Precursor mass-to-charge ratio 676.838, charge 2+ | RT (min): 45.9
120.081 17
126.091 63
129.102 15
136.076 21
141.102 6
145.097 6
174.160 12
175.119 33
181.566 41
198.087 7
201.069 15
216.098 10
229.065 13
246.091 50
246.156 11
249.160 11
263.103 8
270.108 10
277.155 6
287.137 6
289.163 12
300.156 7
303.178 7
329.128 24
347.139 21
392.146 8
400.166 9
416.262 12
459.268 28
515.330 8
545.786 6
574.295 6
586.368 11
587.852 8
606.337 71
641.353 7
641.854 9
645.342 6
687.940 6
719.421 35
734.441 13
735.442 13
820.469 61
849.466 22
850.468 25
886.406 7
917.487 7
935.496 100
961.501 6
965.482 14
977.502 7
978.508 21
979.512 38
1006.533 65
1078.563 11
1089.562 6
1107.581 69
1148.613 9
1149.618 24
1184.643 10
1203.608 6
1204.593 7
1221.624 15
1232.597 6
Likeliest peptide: MNTADTLFK[Acetyl]NR
Confidence: 99%
Modified residues: acetylation on K9
Chemical formula: C57H93N17O19S
Calculated monoisotopic mass: 1351.6554 Da
Intensity explained: 61%
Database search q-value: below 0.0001
Protein match: Outer spore wall protein 7 (OSW7, P43611)
Protein's organism: Saccharomyces cerevisiae
Peak annotations:
  120.081 imm F
  126.091 imm K(ac)-NH3
  175.119 y1
  198.087 internal-NT-H2O
  216.098 internal-NT
  229.065 b2-NH3
  246.091 b2
  287.137 internal-NTA
  289.163 y2
  329.128 b3-H2O
  347.139 b3
  400.166 b4-H2O
  459.268 y3
  545.786 y9-NH3²⁺
  606.337 y4
  719.421 y5
  820.469 y6
  917.487 y7-H2O
  935.496 y7
  1006.533 y8
  1089.562 y9-H2O
  1107.581 y9
  1203.608 y10-H2O
  1204.593 y10-NH3
  1221.624 y10

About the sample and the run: Organism of origin: Saccharomyces cerevisiae. Bead-beating lysis, reduction/alkylation, LysC digestion (or Sulfo-NHS acetylation plus trypsin for Lys variants), C18 stage-tip desalting; C18 nanoLC 95-min gradient, Orbitrap Eclipse data-dependent HCD MS/MS. Experimental condition: material: cells; medium: medium lacking leucine and uracil. Digestion: trypsin. Run on Orbitrap Eclipse, fragmented with HCD.